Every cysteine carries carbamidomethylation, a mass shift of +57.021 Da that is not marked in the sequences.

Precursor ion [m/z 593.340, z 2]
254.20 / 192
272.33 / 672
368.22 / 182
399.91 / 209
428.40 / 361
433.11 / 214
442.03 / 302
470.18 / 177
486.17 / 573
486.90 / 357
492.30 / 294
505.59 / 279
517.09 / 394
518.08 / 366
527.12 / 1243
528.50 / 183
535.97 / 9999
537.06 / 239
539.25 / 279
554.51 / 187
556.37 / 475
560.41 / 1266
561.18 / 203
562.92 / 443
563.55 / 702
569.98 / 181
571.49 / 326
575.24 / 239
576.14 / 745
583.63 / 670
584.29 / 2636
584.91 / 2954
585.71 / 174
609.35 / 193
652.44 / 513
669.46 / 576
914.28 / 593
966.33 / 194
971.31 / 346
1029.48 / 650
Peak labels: y2 +PR 272.33 | y3 +R 428.40 | y4 +K 556.37 | y5 +I 669.46 | y7^2 +NV 442.03 | y8^2 +T 492.30 | y9^2 +S 535.97 | b5 517.09 | y2-H2O 254.20 | y4-NH3 539.25 | y5-NH3 652.44 | y9-H2O^2 527.12 | parent-H2O^2 584.29
Peptide: DSTNVIKRPR (0.99)
Chemical formula: C49H88N18O16
Monoisotopic mass: 1184.6626 Da
Bond coverage: 7 of 9
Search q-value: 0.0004
Source protein: Large ribosomal subunit assembly factor BipA (bipA, A0A2T5IRC9)
Measured neutral mass: 1184.665 Da
Order not fixed by the main ion series: N4-V5, P9-R10

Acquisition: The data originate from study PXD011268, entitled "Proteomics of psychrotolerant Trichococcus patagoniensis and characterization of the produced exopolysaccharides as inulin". Sample species: Trichococcus patagoniensis. Sample conditions: strain: DSM 18806T; material: cells; treatment: growth at 0 °C; extract: French press lysate, in-gel tryptic digest; fraction: gel slice b. Protease for the digest: trypsin. The fragmentation method was CID, and the measurements were made on LTQ Orbitrap. MS2 resolution: low (0.5 m/z tolerance).